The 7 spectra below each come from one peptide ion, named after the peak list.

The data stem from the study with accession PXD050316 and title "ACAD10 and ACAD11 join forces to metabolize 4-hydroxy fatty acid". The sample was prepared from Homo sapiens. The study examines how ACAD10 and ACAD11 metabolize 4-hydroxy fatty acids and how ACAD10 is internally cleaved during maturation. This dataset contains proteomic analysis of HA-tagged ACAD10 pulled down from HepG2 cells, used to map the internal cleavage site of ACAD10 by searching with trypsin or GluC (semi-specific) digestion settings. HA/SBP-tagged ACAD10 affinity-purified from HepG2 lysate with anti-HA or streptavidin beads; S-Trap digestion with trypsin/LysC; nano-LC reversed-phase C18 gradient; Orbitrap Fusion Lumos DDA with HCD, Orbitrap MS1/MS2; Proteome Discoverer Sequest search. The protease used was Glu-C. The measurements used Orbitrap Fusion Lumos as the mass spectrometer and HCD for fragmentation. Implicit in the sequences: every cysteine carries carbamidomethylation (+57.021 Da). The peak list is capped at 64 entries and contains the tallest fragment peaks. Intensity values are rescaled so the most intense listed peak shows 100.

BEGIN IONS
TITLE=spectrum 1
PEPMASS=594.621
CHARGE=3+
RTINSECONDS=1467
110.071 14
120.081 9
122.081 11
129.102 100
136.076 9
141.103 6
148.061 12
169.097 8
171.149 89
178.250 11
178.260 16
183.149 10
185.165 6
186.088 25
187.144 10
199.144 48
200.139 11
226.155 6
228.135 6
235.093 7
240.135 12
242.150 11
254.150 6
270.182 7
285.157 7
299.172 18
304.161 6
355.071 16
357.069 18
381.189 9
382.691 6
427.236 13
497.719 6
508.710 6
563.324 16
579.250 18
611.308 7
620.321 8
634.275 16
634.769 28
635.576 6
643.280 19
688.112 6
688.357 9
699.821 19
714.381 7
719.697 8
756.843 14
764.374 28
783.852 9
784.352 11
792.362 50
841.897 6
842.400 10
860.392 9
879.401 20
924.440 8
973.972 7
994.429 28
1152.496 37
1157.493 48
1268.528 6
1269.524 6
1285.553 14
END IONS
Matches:
1) VVANLQYDDGSGMKRE: high
Formula: C74H120N22O27S
Intensity explained: 60%
Species: Homo sapiens
Peaks accounted for: [(171.149, "a2"), (792.362, "y14(2+)"), (1157.493, "y10"), (199.144, "b2"), (764.374, "y7"), (634.769, "y11-NH3(2+)"), (994.429, "y9"), (186.088, "int. AN"), (879.401, "y8"), (699.821, "y12(2+)"), (643.280, "y11(2+)"), (299.172, "int. ANL"), (579.250, "y10(2+)"), (634.275, "y11-H2O(2+)"), (756.843, "y13(2+)"), (1285.553, "y11"), (148.061, "y1"), (784.352, "y14-NH3(2+) isotope"), (242.150, "int. LQ"), (200.139, "int. NL-CO"), (842.400, "y15(2+) isotope"), (136.076, "imm. Y"), (783.852, "y14-NH3(2+)"), (620.321, "y5"), (270.182, "b3"), (285.157, "int. VAN"), (382.691, "y7(2+)"), (228.135, "int. NL"), (304.161, "y2"), (1269.524, "y11-NH3 isotope"), (497.719, "y9(2+)"), (1268.528, "y11-NH3"), (841.897, "y15(2+)")]

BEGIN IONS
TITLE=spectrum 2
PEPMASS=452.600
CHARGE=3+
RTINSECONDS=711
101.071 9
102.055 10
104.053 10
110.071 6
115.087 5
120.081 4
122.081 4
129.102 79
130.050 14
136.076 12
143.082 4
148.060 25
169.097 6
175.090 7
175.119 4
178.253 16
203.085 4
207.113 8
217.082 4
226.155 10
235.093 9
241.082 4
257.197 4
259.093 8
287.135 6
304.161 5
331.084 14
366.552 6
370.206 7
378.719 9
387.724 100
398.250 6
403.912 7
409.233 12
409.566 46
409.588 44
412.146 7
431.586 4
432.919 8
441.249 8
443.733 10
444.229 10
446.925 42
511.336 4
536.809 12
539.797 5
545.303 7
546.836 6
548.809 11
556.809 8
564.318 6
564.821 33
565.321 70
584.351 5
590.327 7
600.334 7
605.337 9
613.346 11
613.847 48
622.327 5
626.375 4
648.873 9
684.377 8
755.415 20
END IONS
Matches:
1) RALGLQRKERE: fairly high
Formula: C56H102N22O17
Intensity explained: 17%
Species: Homo sapiens
Peaks accounted for: [(446.925, "parent-NH3(3+)"), (564.821, "y9(2+)"), (148.060, "y1"), (130.050, "y1-H2O"), (102.055, "imm. E"), (101.071, "imm. Q"), (398.250, "b4"), (287.135, "y2-NH3"), (304.161, "y2"), (511.336, "b5")]

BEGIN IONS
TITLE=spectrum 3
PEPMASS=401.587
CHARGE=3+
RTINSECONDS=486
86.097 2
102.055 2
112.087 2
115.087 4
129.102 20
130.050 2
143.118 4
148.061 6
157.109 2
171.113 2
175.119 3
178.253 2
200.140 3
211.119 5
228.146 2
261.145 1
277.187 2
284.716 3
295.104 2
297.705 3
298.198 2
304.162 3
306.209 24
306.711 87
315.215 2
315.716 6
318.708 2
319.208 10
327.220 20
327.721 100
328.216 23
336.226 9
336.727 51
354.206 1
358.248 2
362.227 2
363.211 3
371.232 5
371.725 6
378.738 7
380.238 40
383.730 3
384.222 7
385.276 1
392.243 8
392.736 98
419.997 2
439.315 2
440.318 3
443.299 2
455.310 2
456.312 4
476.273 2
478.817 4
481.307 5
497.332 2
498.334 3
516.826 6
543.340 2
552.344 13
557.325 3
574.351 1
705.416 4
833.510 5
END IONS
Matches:
1) VAAKKTKKSLE: fairly high
Formula: C53H99N15O16
Intensity explained: 8%
Species: Homo sapiens
Peaks accounted for: [(552.344, "y10(2+)"), (148.061, "y1"), (516.826, "y9(2+)"), (833.510, "y7"), (481.307, "y8(2+)"), (143.118, "a2"), (705.416, "y6"), (171.113, "b2"), (130.050, "y1-H2O"), (476.273, "y4"), (102.055, "imm. E"), (543.340, "y10-H2O(2+)"), (86.097, "imm. L/I"), (261.145, "y2")]

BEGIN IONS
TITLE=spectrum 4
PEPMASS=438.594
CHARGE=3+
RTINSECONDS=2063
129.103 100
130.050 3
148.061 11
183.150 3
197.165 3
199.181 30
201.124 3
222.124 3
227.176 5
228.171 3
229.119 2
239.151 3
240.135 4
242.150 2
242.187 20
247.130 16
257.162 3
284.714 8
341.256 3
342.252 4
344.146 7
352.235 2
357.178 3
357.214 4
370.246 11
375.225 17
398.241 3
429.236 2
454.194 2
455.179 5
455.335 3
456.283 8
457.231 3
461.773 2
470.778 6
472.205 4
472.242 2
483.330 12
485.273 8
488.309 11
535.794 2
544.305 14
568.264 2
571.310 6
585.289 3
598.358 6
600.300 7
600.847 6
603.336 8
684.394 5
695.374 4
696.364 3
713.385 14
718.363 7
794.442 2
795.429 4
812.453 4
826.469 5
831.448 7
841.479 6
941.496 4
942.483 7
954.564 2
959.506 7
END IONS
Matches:
1) LLKQLDDLKVE: high
Formula: C59H104N14O19
Intensity explained: 48%
Species: Homo sapiens
Peaks accounted for: [(199.181, "a2"), (375.225, "y3"), (247.130, "y2"), (544.305, "y9(2+)"), (483.330, "b4"), (148.061, "y1"), (488.309, "y4"), (370.246, "int. LKQ"), (485.273, "int. KQLD"), (603.336, "y5"), (456.283, "int. DLKV"), (959.506, "y8"), (831.448, "y7"), (344.146, "int. LDD"), (718.363, "y6"), (942.483, "y8-NH3"), (600.847, "y10(2+)"), (826.469, "b7"), (227.176, "b2"), (357.214, "y3-H2O"), (472.205, "int. QLDD"), (941.496, "y8-H2O"), (455.335, "a4"), (341.256, "int. LKV"), (130.050, "y1-H2O"), (457.231, "int. LDDL"), (357.178, "int. QLD"), (472.242, "int. DDLK"), (229.119, "y2-H2O"), (535.794, "y9-NH3(2+)")]

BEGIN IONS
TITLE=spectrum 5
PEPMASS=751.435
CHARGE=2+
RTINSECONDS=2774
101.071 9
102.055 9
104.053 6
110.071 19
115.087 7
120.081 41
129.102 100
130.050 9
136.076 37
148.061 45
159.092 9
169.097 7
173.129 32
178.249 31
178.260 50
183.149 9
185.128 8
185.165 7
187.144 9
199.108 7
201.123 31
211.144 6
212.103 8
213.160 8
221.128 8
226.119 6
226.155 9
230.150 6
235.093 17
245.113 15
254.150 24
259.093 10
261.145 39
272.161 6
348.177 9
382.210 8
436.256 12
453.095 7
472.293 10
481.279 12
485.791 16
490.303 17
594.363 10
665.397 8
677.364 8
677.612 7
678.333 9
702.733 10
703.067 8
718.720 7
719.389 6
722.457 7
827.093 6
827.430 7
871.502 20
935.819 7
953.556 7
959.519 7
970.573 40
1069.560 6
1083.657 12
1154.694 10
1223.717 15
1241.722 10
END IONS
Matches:
1) FTKLPNGLVIASLE: high
Formula: C70H116N16O20
Intensity explained: 40%
Species: Homo sapiens
Peaks accounted for: [(148.061, "y1"), (120.081, "imm. F"), (970.573, "b9"), (261.145, "y2"), (254.150, "int. IAS-H2O"), (871.502, "b8"), (490.303, "b4"), (485.791, "b9(2+)"), (1223.717, "b12-H2O"), (481.279, "int. PNGLV"), (436.256, "b8(2+)"), (1083.657, "b10"), (594.363, "int. PNGLVI"), (1241.722, "b12"), (472.293, "b4-H2O"), (1154.694, "b11"), (102.055, "imm. E"), (348.177, "y3"), (130.050, "y1-H2O"), (221.128, "a2"), (382.210, "int. LPNG"), (272.161, "int. IAS")]

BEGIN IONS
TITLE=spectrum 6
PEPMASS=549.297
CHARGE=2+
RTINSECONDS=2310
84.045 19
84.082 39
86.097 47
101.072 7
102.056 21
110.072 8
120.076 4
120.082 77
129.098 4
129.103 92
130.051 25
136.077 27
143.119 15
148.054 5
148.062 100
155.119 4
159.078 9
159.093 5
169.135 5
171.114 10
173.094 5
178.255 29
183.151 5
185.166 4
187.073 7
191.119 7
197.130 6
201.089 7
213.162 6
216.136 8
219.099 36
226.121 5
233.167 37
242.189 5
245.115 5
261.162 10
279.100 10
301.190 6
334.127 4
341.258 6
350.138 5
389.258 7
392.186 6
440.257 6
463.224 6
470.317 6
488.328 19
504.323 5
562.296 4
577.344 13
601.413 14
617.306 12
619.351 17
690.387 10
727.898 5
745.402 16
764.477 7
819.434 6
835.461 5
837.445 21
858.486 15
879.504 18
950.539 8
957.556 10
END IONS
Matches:
1) FLKVLYDAE: high
Formula: C53H80N10O15
Intensity explained: 65%
Peaks accounted for: [(148.062, "y1"), (120.082, "imm. F"), (86.097, "imm. L/I"), (84.082, "imm. K-NH3"), (233.167, "a2"), (219.099, "y2"), (136.077, "imm. Y"), (130.051, "y1-H2O"), (837.445, "y7"), (102.056, "imm. E"), (488.328, "b4"), (84.045, "imm. E-H2O"), (879.504, "b7"), (601.413, "b5"), (279.100, "int. YD"), (261.162, "b2"), (159.078, "int. DA-CO"), (950.539, "b8"), (187.073, "int. DA"), (764.477, "b6"), (389.258, "b3"), (201.089, "y2-H2O"), (341.258, "int. LKV"), (819.434, "y7-H2O"), (440.257, "b7(2+)"), (213.162, "int. VL"), (470.317, "b4-H2O"), (392.186, "int. LYD"), (463.224, "int. LYDA"), (504.323, "int. KVLY"), (242.189, "int. LK"), (350.138, "int. YDA"), (185.166, "int. VL-CO"), (334.127, "y3")]

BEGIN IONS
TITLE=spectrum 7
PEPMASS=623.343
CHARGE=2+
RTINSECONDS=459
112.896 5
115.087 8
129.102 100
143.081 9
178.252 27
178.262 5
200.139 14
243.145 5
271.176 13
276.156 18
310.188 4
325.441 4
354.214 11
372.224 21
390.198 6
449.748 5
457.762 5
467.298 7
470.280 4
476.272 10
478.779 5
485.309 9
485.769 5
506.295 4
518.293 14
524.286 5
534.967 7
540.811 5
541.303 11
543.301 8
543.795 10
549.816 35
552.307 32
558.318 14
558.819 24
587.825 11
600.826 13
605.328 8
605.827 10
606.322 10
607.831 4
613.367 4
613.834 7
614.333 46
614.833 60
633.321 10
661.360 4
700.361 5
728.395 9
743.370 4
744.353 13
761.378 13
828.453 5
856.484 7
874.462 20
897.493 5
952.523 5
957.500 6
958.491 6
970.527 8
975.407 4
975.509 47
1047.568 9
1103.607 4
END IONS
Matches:
1) AAKTIQDKNKE: high
Formula: C52H92N16O19
Intensity explained: 62%
Species: Homo sapiens
Peaks accounted for: [(614.833, "parent-NH3(2+)"), (975.509, "y8"), (614.333, "parent-H2O(2+)"), (549.816, "b10(2+)"), (552.307, "y9(2+)"), (372.224, "b4"), (874.462, "y7"), (276.156, "y2"), (200.139, "int. AK"), (518.293, "y4"), (761.378, "y6"), (271.176, "b3"), (744.353, "y6-NH3"), (541.303, "b10-NH3(2+)"), (354.214, "b4-H2O"), (587.825, "y10(2+)"), (543.795, "y9-NH3(2+)"), (633.321, "y5"), (485.309, "b5"), (728.395, "b7"), (143.081, "b2"), (115.087, "a2"), (543.301, "y9-H2O(2+)"), (970.527, "b9"), (467.298, "b5-H2O"), (856.484, "b8"), (957.500, "y8-H2O"), (390.198, "y3"), (958.491, "y8-NH3"), (485.769, "b9(2+)"), (540.811, "b10-H2O(2+)"), (243.145, "int. KN"), (952.523, "b9-H2O"), (1103.607, "y9"), (743.370, "y6-H2O"), (613.367, "b6")]